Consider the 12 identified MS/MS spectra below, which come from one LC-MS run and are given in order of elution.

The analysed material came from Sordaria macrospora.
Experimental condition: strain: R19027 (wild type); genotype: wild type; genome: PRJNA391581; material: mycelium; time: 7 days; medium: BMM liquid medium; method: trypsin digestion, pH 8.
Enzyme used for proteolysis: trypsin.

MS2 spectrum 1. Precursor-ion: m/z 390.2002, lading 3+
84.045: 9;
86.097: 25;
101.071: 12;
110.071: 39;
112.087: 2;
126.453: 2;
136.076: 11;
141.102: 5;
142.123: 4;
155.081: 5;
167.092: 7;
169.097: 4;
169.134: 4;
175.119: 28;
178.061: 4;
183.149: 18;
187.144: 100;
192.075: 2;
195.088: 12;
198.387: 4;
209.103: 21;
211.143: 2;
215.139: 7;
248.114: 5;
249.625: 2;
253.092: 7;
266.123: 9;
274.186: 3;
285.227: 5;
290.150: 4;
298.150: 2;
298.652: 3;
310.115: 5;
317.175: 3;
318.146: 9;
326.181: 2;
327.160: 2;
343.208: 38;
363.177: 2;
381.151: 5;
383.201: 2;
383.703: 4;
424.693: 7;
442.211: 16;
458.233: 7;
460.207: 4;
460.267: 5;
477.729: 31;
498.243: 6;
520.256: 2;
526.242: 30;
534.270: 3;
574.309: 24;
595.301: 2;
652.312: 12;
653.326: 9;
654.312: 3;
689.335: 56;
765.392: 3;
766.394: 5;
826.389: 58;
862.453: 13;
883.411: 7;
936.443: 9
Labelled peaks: y1 (175.119), y2 (274.186), y3 (460.267), y4 (574.309), y5 (689.335), y6 (826.389), y7 (883.411), y7++ (442.211), y8++ (477.729), y9++ (534.270), b2 (215.139), y8-H2O (936.443), a2 (187.144), int GH-CO (167.092), int GH (195.088), int HD (253.092), int AGH (266.123), int GHD (310.115), int AGHD (381.151), imm. L/I (86.097), imm. H (110.071), imm. R-NH3 (112.087)
Candidate: TLAGHDNWVR 0.99

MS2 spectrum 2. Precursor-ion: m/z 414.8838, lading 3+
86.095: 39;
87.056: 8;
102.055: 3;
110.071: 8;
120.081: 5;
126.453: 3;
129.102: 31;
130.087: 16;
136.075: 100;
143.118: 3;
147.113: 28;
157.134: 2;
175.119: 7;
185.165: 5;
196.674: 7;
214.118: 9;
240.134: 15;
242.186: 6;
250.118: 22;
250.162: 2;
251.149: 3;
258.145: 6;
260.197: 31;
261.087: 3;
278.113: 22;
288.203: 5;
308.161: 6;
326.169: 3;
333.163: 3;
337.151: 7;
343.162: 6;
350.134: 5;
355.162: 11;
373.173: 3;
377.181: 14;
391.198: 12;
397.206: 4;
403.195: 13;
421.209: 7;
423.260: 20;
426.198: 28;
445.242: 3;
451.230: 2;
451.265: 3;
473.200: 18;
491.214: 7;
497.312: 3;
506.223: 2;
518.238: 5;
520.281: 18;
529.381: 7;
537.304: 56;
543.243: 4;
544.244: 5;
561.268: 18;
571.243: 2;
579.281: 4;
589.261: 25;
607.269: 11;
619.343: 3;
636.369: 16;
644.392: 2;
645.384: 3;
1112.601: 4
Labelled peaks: y1 (147.113), y2 (260.197), y3 (423.260), y4 (537.304), y5 (636.369), b2 (258.145), b3 (373.173), b5 (607.269), y1-H2O (129.102), y1-NH3 (130.087), y2-H2O (242.186), y4-NH3 (520.281), y5-NH3 (619.343), b2-H2O (240.134), b3-H2O (355.162), b4-H2O (426.198), b5-H2O (589.261), a1 (102.055), a5 (579.281), int VN (214.118), int NY-CO (250.118), int NY (278.113), int DAY (350.134), int YVN (377.181), int NYL (391.198), imm. L/I (86.095), imm. N (87.056), imm. Y (136.075)
Candidate: EKDAYVNYLK 0.99

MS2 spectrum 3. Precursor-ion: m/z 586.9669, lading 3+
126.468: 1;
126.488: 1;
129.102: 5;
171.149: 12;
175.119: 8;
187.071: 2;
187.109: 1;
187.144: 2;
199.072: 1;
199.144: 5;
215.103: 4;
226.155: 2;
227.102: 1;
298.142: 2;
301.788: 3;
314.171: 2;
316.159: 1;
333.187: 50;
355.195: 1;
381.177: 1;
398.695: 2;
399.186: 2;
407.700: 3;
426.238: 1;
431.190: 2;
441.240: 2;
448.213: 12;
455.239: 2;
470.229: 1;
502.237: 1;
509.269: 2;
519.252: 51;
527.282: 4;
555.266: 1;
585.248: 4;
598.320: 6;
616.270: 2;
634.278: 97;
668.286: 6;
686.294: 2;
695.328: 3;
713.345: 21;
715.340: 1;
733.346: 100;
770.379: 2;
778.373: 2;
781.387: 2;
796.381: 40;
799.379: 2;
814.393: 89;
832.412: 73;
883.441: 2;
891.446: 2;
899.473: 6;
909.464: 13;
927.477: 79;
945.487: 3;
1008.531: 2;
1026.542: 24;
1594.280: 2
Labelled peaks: y1 (175.119), y3 (333.187), y4 (448.213), y5 (519.252), y6 (634.278), y7 (733.346), y8 (832.412), y9 (945.487), b2 (226.155), b3 (355.195), b4 (426.238), b5 (527.282), b6 (598.320), b7 (713.345), b8 (814.393), b8++ (407.700), b9 (927.477), b10 (1026.542), y3-NH3 (316.159), y4-NH3 (431.190), y6-H2O (616.270), y7-H2O (715.340), b5-H2O (509.269), b7-H2O (695.328), b8-H2O (796.381), b8-H2O++ (398.695), b8-NH3++ (399.186), b9-H2O (909.464), b9-H2O++ (455.239), b10-H2O (1008.531), int VV-CO (171.149), int AD (187.071), int VD-CO (187.109), int VV (199.144), int VD (215.103), int PE (227.102), int PEA (298.142), int VVD (314.171), int PEATAD (585.248)
Candidate: KPEATADTIVVDADGTR 0.99

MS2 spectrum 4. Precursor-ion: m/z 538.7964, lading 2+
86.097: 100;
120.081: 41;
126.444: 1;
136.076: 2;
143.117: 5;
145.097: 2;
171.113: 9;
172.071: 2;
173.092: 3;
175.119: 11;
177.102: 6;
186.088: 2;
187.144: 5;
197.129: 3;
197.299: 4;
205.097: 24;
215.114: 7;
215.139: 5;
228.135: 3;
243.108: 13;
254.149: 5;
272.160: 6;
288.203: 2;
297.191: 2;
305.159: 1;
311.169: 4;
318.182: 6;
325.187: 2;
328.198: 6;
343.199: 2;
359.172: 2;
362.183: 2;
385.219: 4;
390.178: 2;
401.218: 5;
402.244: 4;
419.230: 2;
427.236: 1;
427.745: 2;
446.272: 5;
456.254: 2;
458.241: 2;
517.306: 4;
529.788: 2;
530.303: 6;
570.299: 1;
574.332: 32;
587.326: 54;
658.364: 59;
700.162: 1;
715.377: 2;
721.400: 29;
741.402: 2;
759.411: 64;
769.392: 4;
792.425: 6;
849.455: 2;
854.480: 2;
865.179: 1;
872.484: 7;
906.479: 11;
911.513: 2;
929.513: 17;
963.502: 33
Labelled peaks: y1 (175.119), y2 (288.203), y3 (402.244), y4 (530.303), y5 (587.326), y6 (658.364), y7 (759.411), y9 (929.513), b2 (205.097), b3 (318.182), b4 (419.230), y3-NH3 (385.219), y5-NH3 (570.299), y7-H2O (741.402), y8-H2O (854.480), y8-H2O++ (427.745), y9-H2O (911.513), y9-H2O++ (456.254), b4-H2O (401.218), a2 (177.102), prec-H2O++ (529.788), int GL-CO (143.117), int TA-CO (145.097), int GL (171.113), int TA (173.092), int GQ (186.088), int LT-CO (187.144), int LT-H2O (197.129), int QN-CO (215.114), int LT (215.139), int NL (228.135), int QN (243.108), int GLT-H2O (254.149), int GLT (272.160), int GLTA (343.199), imm. L/I (86.097), imm. F (120.081)
Candidate: FGLTAGQNLR 0.99

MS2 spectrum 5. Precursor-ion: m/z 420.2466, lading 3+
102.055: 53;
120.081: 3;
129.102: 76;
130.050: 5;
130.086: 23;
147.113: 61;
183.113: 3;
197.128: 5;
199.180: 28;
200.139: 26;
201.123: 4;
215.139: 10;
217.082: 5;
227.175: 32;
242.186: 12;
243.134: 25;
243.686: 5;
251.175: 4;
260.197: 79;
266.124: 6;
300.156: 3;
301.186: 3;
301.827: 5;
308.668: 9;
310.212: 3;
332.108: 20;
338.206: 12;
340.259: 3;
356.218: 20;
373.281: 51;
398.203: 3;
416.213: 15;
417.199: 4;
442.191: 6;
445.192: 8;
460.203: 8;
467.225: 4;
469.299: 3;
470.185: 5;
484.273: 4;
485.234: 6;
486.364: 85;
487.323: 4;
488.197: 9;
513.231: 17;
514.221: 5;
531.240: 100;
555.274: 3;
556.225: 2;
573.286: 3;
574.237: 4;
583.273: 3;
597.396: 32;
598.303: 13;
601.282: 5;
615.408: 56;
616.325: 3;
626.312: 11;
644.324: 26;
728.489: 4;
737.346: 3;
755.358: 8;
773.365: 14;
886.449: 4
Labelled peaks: y1 (147.113), y2 (260.197), y3 (373.281), y4 (486.364), y4++ (243.686), y5 (615.408), y6 (728.489), b2 (200.139), b3 (301.186), b4 (416.213), b5 (531.240), b5++ (266.124), b6 (644.324), b7 (773.365), b8 (886.449), y1-H2O (129.102), y1-NH3 (130.086), y2-H2O (242.186), y5-H2O (597.396), b2-NH3 (183.113), b4-H2O (398.203), b5-H2O (513.231), b6-H2O (626.312), b7-H2O (755.358), a6 (616.325), int LL-CO (199.180), int LE-CO (215.139), int TD (217.082), int LL (227.175), int LE (243.134), int TDD (332.108), int LEL-H2O (338.206), int LLL (340.259), int LEL (356.218), int TDDL (445.192), int KTDD (460.203), int LELL (469.299), imm. E (102.055)
Candidate: AKTDDLELLLK 0.99

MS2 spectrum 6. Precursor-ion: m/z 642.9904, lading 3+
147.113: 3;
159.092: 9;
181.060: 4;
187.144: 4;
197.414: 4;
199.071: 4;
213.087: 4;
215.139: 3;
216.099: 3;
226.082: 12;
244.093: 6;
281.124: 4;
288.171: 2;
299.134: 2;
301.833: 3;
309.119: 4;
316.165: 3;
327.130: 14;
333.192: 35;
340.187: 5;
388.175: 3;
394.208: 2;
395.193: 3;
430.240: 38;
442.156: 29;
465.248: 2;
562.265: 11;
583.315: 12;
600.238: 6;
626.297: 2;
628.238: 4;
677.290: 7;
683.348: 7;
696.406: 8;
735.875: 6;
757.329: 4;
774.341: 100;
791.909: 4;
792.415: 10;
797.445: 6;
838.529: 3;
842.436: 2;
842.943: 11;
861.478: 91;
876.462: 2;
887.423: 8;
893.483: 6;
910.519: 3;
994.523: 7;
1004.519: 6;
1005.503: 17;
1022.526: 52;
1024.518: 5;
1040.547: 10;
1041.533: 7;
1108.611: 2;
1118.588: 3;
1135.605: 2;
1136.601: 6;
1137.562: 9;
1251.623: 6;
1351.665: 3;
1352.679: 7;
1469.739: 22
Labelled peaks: y1 (147.113), y2 (333.192), y4 (562.265), y5 (677.290), y6 (774.341), y7 (887.423), y12 (1469.739), y13++ (791.909), y14++ (842.436), b2 (244.093), b9 (1040.547), b12++ (683.348), y2-NH3 (316.165), b2-H2O (226.082), b3-H2O (327.130), b8-H2O (893.483), b9-H2O (1022.526), b10-H2O (1135.605), b10-NH3 (1136.601), a2 (216.099), int TL-CO (187.144), int PD (213.087), int TL (215.139), int PLE (340.187), int PDND (442.156), int PDNDW (628.238), imm. W (159.092)
Candidate: ENTLSRPLEIPDNDWK 0.99

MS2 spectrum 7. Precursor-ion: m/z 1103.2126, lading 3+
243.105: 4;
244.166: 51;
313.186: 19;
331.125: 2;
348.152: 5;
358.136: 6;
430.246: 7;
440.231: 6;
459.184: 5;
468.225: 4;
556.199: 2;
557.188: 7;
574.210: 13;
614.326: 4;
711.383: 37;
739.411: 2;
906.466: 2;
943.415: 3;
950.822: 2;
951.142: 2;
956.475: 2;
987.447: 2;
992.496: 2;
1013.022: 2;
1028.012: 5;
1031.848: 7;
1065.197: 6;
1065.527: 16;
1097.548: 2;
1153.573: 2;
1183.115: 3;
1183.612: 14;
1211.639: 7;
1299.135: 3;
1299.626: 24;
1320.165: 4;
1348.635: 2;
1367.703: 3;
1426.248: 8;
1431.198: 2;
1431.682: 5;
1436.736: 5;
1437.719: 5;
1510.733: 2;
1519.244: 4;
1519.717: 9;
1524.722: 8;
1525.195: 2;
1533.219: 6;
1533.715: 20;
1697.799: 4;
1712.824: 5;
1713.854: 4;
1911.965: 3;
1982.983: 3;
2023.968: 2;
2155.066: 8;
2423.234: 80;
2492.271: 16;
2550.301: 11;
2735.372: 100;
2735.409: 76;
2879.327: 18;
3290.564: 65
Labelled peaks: y2 (244.166), y3 (430.246), y5 (614.326), y6 (711.383), y10 (1183.612), y12 (1436.736), y14 (1697.799), y16 (1911.965), y16++ (956.475), y17 (1982.983), y19 (2155.066), y21++ (1183.115), y22++ (1211.639), y23 (2550.301), y25++ (1367.703), b3 (331.125), b4 (459.184), b5 (574.210), b9 (943.415), b24++ (1299.135), b5-H2O (556.199), b5-NH3 (557.188), b27-NH3++ (1431.198), prec-NH3+++ (1097.548), int PSK (313.186), int NQD (358.136), int PPSW (468.225)
Candidate: DTNQDPSKGPITAATITC[Carbamidomethyl]PRPNFNPPSWPK 0.99

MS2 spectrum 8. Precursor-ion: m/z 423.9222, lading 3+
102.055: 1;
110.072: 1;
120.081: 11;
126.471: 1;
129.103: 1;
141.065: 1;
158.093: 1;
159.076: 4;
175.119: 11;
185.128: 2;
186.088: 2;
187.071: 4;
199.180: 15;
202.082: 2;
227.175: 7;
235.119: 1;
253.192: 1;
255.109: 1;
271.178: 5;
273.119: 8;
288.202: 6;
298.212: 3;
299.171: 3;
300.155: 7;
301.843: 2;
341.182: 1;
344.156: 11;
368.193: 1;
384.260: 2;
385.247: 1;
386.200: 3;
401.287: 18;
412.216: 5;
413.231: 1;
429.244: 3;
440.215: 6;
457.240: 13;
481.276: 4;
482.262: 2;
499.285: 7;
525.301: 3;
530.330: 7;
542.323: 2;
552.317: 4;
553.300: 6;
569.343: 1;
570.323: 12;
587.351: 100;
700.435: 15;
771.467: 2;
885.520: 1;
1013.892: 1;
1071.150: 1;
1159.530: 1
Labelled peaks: y1 (175.119), y2 (288.202), y3 (401.287), y4 (530.330), y5 (587.351), y6 (700.435), y7 (771.467), y8 (885.520), b2 (227.175), b3 (298.212), b4 (385.247), b5 (499.285), b6 (570.323), y1-NH3 (158.093), y2-NH3 (271.178), y3-NH3 (384.260), y5-H2O (569.343), b5-H2O (481.276), b5-NH3 (482.262), b6-H2O (552.317), b6-NH3 (553.300), a2 (199.180), int AS-H2O (141.065), int AS (159.076), int IA (185.128), int NA (186.088), int GE (187.071), int SN (202.082), int ASN-H2O (255.109), int ASN (273.119), int NAL (299.171), int LGE (300.155), int ASNA (344.156), int IASN (386.200), imm. E (102.055)
Candidate: IIASNALGELIR 0.99

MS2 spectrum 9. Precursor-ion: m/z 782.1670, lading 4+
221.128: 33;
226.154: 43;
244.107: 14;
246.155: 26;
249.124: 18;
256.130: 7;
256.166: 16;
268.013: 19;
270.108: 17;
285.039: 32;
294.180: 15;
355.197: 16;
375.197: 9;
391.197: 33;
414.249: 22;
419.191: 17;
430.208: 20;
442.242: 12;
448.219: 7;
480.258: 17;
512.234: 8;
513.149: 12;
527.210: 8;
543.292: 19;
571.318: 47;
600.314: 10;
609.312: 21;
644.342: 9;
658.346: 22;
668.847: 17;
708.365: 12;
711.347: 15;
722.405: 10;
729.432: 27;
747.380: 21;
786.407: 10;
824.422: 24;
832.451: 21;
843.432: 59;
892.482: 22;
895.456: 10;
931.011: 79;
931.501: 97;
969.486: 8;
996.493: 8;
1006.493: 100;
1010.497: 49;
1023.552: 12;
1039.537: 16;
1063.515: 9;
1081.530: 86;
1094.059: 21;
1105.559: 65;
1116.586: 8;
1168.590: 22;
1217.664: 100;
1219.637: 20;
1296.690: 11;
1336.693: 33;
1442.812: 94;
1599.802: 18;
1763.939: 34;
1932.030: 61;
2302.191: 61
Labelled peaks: y2 (294.180), y3 (480.258), y4 (609.312), y5 (708.365), y8+++ (355.197), y10 (1217.664), y12 (1442.812), y15 (1763.939), y16++ (931.011), y17 (1932.030), y21 (2302.191), b3 (256.166), b4 (442.242), b7 (711.347), b8 (824.422), b9 (895.456), b10 (1010.497), b11 (1081.530), b11-H2O (1063.515), a4 (414.249), int PK (226.154), int GW (244.107), int PTG (256.130), int GPD (270.108), int PTGY (419.191), int PDIAD (512.234), int KVEW (543.292), int PTGYPK (644.342)
Candidate: VVGWGPDIADALAPTGYPKPGVQKVEWFK 0.99

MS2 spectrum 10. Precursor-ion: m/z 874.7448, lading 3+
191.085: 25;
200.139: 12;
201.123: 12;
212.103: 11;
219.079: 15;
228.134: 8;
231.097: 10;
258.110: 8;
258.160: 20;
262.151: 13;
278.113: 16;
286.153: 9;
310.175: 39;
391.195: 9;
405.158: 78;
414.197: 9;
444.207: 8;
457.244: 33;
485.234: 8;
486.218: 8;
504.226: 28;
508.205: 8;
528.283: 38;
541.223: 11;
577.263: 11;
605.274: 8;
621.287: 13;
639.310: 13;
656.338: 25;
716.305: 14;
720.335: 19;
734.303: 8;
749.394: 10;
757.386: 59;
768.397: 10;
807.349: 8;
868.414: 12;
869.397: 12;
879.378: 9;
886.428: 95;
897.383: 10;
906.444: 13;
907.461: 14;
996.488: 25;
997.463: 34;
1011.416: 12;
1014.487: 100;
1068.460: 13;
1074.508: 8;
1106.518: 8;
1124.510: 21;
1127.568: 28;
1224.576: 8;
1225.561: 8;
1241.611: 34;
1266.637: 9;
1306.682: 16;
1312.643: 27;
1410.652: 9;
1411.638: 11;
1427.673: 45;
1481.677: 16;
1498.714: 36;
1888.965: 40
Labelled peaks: y2 (310.175), y3 (457.244), y4 (528.283), y5 (656.338), y6 (757.386), y7 (886.428), y8 (1014.487), y9 (1127.568), y10 (1241.611), y11 (1312.643), y12 (1427.673), y13 (1498.714), b2 (219.079), b3 (405.158), b4 (504.226), b5 (605.274), b7 (897.383), b8 (1011.416), b9 (1124.510), y5-NH3 (639.310), y7-H2O (868.414), y7-NH3 (869.397), y8-NH3 (997.463), y10-NH3 (1224.576), y12-NH3 (1410.652), y13-NH3 (1481.677), b4-H2O (486.218), b6-H2O (716.305), a2 (191.085), int NL-CO (200.139), int VT (201.123), int NL (228.134), int TE (231.097), int QE (258.110), int WV-CO (258.160), int YN (278.113), int WV (286.153), int YNL (391.195), int NLAD (414.197), int NLQE (485.234), int TEYN (508.205)
Candidate: SMWVTEYNLADANLQETQAFYK 0.99

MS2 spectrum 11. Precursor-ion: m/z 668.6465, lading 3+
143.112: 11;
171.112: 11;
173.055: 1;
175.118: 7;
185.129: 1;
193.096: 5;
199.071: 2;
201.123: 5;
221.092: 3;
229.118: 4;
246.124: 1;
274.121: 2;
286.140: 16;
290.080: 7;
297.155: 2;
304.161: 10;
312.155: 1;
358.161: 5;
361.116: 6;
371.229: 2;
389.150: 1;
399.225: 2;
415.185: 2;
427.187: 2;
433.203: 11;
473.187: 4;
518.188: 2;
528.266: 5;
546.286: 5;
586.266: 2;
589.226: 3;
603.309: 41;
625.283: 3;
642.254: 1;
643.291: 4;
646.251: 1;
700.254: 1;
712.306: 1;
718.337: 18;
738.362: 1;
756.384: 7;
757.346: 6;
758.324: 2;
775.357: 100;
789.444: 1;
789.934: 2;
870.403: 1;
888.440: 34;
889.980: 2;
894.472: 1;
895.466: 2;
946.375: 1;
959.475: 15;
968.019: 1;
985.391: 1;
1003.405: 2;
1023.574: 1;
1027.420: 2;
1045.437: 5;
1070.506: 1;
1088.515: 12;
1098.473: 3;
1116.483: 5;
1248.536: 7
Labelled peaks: y1 (175.118), y2 (304.161), y3 (433.203), y4 (546.286), y5 (603.309), y6 (718.337), y7 (775.357), y8 (888.440), y9 (959.475), y10 (1088.515), y11 (1248.536), b2 (171.112), b3 (286.140), b4 (399.225), b5 (528.266), b6 (643.291), b7 (756.384), b9 (1045.437), b10 (1116.483), y7-H2O (757.346), y7-NH3 (758.324), y10-H2O (1070.506), b6-H2O (625.283), b7-H2O (738.362), b10-H2O (1098.473), a4 (371.229), int GD (173.055), int AL (185.129), int LD-CO (201.123), int LD (229.118), int LC[Carbamidomethyl] (274.121), int C[Carbamidomethyl]E (290.080), int DLE (358.161), int C[Carbamidomethyl]EA (361.116), int DLC[Carbamidomethyl] (389.150), int DLED (473.187), int EDLC[Carbamidomethyl] (518.188)
Candidate: GLDLEDLC[Carbamidomethyl]EALGDGLEER 0.99

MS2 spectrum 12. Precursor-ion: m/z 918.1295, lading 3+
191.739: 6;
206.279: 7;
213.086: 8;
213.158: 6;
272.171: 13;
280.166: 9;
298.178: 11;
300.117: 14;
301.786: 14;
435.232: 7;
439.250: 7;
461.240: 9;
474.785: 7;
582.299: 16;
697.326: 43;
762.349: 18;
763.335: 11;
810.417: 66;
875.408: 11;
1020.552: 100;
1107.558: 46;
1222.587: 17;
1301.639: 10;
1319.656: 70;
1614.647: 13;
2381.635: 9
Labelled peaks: y2 (272.171), y3 (435.232), y4 (582.299), y5 (697.326), y6 (810.417), y8 (1020.552), y9 (1107.558), y10 (1222.587), b2 (213.158), b11 (1319.656), b11-H2O (1301.639), int PD (213.086), int PDS (300.117), int PIID (439.250)
Candidate: IVPTVYWDLMTNPDSPIIDFYPR 0.90